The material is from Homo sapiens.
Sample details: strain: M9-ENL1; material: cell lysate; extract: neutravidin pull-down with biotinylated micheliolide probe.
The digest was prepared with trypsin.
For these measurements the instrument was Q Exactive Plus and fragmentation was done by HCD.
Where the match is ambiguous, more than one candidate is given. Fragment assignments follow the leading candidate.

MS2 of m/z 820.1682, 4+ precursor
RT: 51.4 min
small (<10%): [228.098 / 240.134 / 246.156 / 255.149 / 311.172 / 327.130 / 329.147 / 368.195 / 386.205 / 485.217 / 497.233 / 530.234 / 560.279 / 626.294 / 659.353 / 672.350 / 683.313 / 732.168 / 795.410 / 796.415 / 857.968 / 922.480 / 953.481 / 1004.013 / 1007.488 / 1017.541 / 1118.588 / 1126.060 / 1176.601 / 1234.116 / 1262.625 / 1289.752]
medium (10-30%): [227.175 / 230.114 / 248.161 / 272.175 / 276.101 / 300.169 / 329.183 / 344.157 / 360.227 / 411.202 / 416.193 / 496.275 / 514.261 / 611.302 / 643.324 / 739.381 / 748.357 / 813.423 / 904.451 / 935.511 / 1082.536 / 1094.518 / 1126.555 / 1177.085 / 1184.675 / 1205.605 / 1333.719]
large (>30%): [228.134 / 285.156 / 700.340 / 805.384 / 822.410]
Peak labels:
ion	m/z
y2	248.161
y4	496.275
y5	611.302
y6	748.357
y7	805.384
y8	904.451
y9	1017.541
y10	1118.588
y11	1205.605
y12	1333.719
y20^2+	1082.536
y21^2+	1126.060
y23^3+	822.410
b2	285.156
b3	386.205
b4	514.261
b5	700.340
b6	813.423
b3-H2O	368.195
b4-NH3	497.233
b5-NH3	683.313
b6-H2O	795.410
a5	672.350
int(LL)	227.175
int(TQ)	230.114
int(WL-CO)	272.175
int(WL)	300.169
int(NTQ)	344.157
int(TQW)	416.193
int(NTQW)	530.234
Suggested sequence: [Carbamidomethyl]-INTQWLLTSGTTEANAWKSTLVGHDTFTK
Match probability: 0.60
Competing matches: none found
Neutral mass: 3276.644 Da